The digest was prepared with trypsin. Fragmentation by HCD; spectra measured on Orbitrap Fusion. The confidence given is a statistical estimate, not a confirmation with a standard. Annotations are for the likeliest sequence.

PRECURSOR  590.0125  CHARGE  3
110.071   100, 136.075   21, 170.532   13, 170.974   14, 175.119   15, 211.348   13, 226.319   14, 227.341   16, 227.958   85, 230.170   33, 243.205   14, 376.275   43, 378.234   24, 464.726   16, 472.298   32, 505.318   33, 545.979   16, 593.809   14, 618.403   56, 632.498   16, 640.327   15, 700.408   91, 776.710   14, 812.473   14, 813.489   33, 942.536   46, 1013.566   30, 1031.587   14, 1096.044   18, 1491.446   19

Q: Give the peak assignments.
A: y1 (376.28); y2 (505.32); y3 (618.40); y4^2 (378.23); b2 (472.30); b4 (700.41); b5 (813.49); b6 (942.54); b7 (1013.57); imm. H (110.07); whole tag (230.17)

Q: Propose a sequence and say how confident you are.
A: [+229.1629]-EIIDLEAHLEK[+229.1629] (confidence 0.99)

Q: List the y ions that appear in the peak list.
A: y1, y2, y3 and y4.